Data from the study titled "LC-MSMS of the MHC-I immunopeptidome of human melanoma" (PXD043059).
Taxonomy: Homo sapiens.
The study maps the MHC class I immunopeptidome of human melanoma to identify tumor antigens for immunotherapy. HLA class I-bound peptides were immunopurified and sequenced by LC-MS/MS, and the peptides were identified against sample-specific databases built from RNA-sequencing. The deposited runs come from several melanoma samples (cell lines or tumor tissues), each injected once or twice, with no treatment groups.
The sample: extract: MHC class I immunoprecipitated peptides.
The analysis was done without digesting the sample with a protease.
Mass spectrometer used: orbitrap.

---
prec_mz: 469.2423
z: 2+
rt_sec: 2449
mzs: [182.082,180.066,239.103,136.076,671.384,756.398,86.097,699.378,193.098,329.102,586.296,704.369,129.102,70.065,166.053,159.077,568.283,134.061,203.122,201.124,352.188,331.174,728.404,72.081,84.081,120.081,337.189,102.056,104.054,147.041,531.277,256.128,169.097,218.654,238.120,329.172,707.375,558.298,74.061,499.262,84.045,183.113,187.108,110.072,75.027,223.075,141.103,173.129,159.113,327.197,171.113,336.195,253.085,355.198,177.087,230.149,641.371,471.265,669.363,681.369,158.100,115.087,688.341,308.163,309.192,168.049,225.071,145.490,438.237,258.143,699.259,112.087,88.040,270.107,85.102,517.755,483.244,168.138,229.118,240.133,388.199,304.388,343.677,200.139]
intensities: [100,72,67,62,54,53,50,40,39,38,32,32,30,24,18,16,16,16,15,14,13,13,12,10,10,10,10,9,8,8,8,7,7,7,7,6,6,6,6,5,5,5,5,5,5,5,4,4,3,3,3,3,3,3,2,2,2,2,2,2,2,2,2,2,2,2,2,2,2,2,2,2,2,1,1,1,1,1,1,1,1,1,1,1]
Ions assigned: 182.082: y1 +Y; 239.103: y2 +G; 352.188: y3 +L; 331.174: b3 +SSR; 499.262: b5 +PA; 586.296: b6 +S; 699.378: b7 +L; 756.398: b8 +G; 568.283: b6-H2O; 681.369: b7-H2O; 471.265: a5; 558.298: a6; 671.384: a7; 728.404: a8; 141.103: internal PA-CO; 159.077: internal AS; 169.097: internal PA; 171.113: internal LG; 173.129: internal SL-CO; 183.113: internal SL-H2O; 201.124: internal SL; 238.120: internal PAS-H2O; 240.133: internal SLG-H2O; 256.128: internal PAS; 258.143: internal SLG; 70.065: P immonium; 86.097: L/I immonium; 112.087: R-NH3 immonium; 136.076: Y immonium
Matches: {"SSRPASLGY": 0.98}
Share of listed intensity explained: 59%
Cleavages seen: 5 of 8
Protein match: Ubiquitin-like protein 7 (UBL7, Q96S82)
Position in protein: 250-258
Organism: Homo sapiens